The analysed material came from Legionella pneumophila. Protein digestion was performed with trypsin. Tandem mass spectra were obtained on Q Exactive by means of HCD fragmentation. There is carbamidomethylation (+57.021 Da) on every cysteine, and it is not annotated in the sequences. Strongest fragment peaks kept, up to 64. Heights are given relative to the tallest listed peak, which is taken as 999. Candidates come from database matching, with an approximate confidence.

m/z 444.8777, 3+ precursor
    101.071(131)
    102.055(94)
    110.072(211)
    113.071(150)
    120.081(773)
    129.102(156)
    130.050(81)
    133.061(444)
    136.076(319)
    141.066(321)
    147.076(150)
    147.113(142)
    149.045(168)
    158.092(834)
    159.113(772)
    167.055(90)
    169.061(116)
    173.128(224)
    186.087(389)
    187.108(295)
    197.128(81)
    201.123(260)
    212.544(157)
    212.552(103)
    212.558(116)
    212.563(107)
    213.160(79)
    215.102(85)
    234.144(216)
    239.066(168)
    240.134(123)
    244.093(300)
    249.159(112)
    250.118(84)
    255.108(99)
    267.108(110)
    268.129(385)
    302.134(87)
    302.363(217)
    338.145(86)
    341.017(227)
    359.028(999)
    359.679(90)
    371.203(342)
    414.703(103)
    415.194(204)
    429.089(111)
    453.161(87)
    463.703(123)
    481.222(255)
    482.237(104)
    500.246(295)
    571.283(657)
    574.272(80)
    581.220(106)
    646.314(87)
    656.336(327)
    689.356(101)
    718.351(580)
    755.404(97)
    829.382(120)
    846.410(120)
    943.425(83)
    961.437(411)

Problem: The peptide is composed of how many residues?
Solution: Number of residues: 12.

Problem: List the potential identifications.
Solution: NASVDQFAEHSK
Conf.: 99%

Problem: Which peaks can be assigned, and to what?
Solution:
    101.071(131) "immonium Q"
    102.055(94) "immonium E"
    110.072(211) "immonium H"
    113.071(150) "unassigned"
    120.081(773) "immonium F"
    129.102(156) "y1-H2O"
    130.050(81) "unassigned"
    133.061(444) "unassigned"
    136.076(319) "unassigned"
    141.066(321) "unassigned"
    147.076(150) "unassigned"
    147.113(142) "y1"
    149.045(168) "unassigned"
    158.092(834) "a2"
    159.113(772) "internal SV-CO"
    167.055(90) "unassigned"
    169.061(116) "b2-NH3"
    173.128(224) "unassigned"
    186.087(389) "b2"
    187.108(295) "internal SV"
    197.128(81) "unassigned"
    201.123(260) "unassigned"
    212.544(157) "unassigned"
    212.552(103) "unassigned"
    212.558(116) "unassigned"
    212.563(107) "unassigned"
    213.160(79) "unassigned"
    215.102(85) "internal VD"
    234.144(216) "y2"
    239.066(168) "unassigned"
    240.134(123) "unassigned"
    244.093(300) "internal DQ"
    249.159(112) "unassigned"
    250.118(84) "unassigned"
    255.108(99) "b3-H2O"
    267.108(110) "internal EH"
    268.129(385) "unassigned"
    302.134(87) "internal SVD"
    302.363(217) "unassigned"
    338.145(86) "internal AEH"
    341.017(227) "unassigned"
    359.028(999) "unassigned"
    359.679(90) "y6++"
    371.203(342) "y3"
    414.703(103) "y7-H2O++"
    415.194(204) "y7-NH3++"
    429.089(111) "unassigned"
    453.161(87) "unassigned"
    463.703(123) "unassigned"
    481.222(255) "y8++"
    482.237(104) "y4-H2O"
    500.246(295) "y4"
    571.283(657) "y5"
    574.272(80) "y10++"
    581.220(106) "unassigned"
    646.314(87) "unassigned"
    656.336(327) "unassigned"
    689.356(101) "unassigned"
    718.351(580) "y6"
    755.404(97) "unassigned"
    829.382(120) "y7-NH3"
    846.410(120) "y7"
    943.425(83) "y8-H2O"
    961.437(411) "y8"

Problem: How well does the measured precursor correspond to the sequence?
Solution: The calculated m/z is 444.8775, so the error is +0.5 ppm.

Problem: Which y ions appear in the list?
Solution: y1, y2, y3, y4, y5, y6, y7, y8 and y10.

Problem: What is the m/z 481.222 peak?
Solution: At m/z 481.222 the ion is y8++, which denotes the last 8 residues (DQFAEHSK), charge 2+.